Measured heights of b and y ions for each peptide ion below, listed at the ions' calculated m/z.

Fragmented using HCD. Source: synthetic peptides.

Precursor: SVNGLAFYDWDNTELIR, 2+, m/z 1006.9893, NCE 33
175.119[29] y1+; 187.108[14] b2+; 288.203[9] y2+; 301.151[6] b3+; 358.172[23] b4+; 401.287[15] y3+; 471.256[3] b5+; 530.330[8] y4+
542.293[3] b6+; 631.377[6] y5+; 745.420[52] y6+; 860.447[25] y7+; 1046.526[79] y8+; 1161.553[69] y9+; 1324.617[93] y10+; 1471.685[97] y11+
1542.722[100] y12+; 1655.806[7] y13+; 1712.828[11] y14+; 1826.871[3] y15+

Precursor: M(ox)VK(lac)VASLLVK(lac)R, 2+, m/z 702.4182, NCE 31
175.119[100] y1+; 247.111[12] b2+; 375.235[15] y2+; 447.227[35] b3+; 474.303[8] y3+; 546.296[16] b4+; 579.366[1] y9++; 587.388[22] y4+
617.333[11] b5+; 700.472[11] y5+; 787.504[21] y6+; 858.541[64] y7+; 957.609[39] y8+; 1157.725[29] y9+

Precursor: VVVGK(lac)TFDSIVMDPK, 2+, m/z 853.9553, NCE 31
147.113[22] y1+; 199.144[100] b2+; 244.166[89] y2+; 298.213[9] b3+; 355.234[6] b4+; 359.193[19] y3+; 490.233[13] y4+; 503.266[1] b9++
526.260[1] y9++; 555.350[4] b5+; 589.301[14] y5+; 656.398[2] b6+; 674.863[1] b12++; 676.842[1] y11++; 702.385[7] y6+; 705.353[2] y12++
732.376[1] b13++; 754.887[2] y13++; 789.417[13] y7+; 803.466[1] b7+; 904.444[13] y8+; 918.493[1] b8+; 1005.525[2] b9+; 1051.513[24] y9+
1118.609[1] b10+; 1152.561[39] y10+; 1217.678[1] b11+; 1352.677[5] y11+; 1409.698[19] y12+; 1508.766[8] y13+

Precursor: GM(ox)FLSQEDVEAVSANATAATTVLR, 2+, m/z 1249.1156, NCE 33
175.119[39] y1+; 205.064[35] b2+; 288.203[8] y2+; 352.133[52] b3+; 387.271[9] y3+; 488.319[10] y4+; 589.367[12] y5+; 660.404[20] y6+
731.441[10] y7+; 832.489[16] y8+; 903.526[7] y9+; 1017.569[26] y10+; 1088.606[27] y11+; 1175.638[100] y12+; 1274.706[51] y13+; 1345.743[46] y14+
1474.786[42] y15+; 1573.854[17] y16+; 1688.881[19] y17+; 1817.924[16] y18+

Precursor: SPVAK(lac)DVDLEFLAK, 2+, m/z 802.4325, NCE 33
147.113[21] y1+; 185.092[85] b2+; 218.150[31] y2+; 284.160[72] b3+; 331.234[23] y3+; 355.198[51] b4+; 478.302[46] y4+; 555.314[21] b5+
607.345[21] y5+; 625.337[4] y10++; 670.341[12] b6+; 720.429[28] y6+; 758.917[16] y13++; 769.409[6] b7+; 835.456[33] y7+; 884.436[15] b8+
934.524[37] y8+; 997.520[7] b9+; 1049.551[100] y9+; 1126.563[13] b10+; 1249.667[65] y10+; 1273.631[7] b11+; 1320.705[99] y11+; 1419.773[22] y12+

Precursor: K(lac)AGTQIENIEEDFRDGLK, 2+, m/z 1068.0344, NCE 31
147.113[66] y1+; 260.197[71] y2+; 272.160[78] b2+; 317.218[100] y3+; 329.182[24] b3+; 430.230[42] b4+; 432.245[25] y4+; 558.288[32] b5+
588.346[24] y5+; 611.309[10] y10++; 668.331[15] y11++; 671.372[38] b6+; 735.415[89] y6+; 800.415[24] b7+; 850.442[43] y7+; 909.929[7] b15++
914.458[16] b8+; 932.458[44] y16++; 938.440[27] b16++; 967.976[56] y17++; 979.484[34] y8+; 1027.542[16] b9+; 1108.527[82] y9+; 1221.611[44] y10+
1335.654[54] y11+; 1400.654[16] b12+; 1464.697[52] y12+; 1547.722[14] b13+; 1577.781[44] y13+; 1705.839[17] y14+; 1818.850[22] b15+; 1863.908[11] y16+

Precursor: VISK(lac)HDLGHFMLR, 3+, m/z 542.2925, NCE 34
175.119[45] y1+; 213.160[24] b2+; 288.203[12] y2+; 300.192[2] b3+; 352.189[15] y5++; 380.700[5] y6++; 419.243[27] y3+; 437.242[6] y7++
494.755[9] y8++; 563.285[100] y9++; 566.312[57] y4+; 663.343[21] y10++; 703.371[20] y5+; 706.859[97] y11++; 752.394[4] b6+; 760.392[58] y6+
763.401[29] y12++; 873.476[67] y7+; 922.499[6] b8+; 988.503[83] y8+; 1125.562[52] y9+; 1325.678[1] y10+

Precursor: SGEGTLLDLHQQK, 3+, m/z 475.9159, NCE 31
138.089[1] y2++; 145.061[100] b2+; 147.113[37] y1+; 202.119[4] y3++; 270.648[6] y4++; 274.103[13] b3+; 275.171[14] y2+; 327.190[24] y5++
331.125[4] b4+; 384.704[13] y6++; 403.230[23] y3+; 432.173[3] b5+; 441.246[43] y7++; 497.788[28] y8++; 540.289[35] y4+; 545.257[1] b6+
548.311[9] y9++; 576.822[44] y10++; 640.318[2] b12++; 641.344[10] y11++; 653.373[27] y5+; 658.341[2] b7+; 669.854[10] y12++; 768.400[60] y6+
773.368[1] b8+; 881.484[40] y7+; 994.568[11] y8+; 1095.616[1] y9+; 1152.637[5] y10+